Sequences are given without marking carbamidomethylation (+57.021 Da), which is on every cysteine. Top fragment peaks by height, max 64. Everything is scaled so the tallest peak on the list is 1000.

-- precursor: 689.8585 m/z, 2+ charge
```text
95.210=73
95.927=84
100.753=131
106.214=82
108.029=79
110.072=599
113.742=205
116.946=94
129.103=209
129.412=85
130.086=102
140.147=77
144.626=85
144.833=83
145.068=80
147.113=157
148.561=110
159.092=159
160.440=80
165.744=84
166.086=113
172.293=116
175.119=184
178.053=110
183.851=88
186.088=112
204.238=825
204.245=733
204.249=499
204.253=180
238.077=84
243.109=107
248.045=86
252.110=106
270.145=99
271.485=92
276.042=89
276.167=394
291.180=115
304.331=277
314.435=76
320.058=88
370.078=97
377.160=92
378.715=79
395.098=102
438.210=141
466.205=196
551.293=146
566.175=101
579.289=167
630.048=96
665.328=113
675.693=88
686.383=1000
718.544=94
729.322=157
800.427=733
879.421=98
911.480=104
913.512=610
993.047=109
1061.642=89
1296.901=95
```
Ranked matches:
1. VDNHLNPAIETR (confidence 90%)
Calculated monoisotopic mass: 1377.7001 Da | Neutral mass: 1377.702 Da
Annotated peaks: 686.383 y6 | 800.427 y7 | 913.512 y8 | 110.072 Imm-H | 276.167 y2 | 466.205 b4 | 175.119 y1 | 579.289 b5 | 551.293 a5 | 438.210 a4

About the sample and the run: The peptides result from digestion with trypsin. Measured on Q Exactive.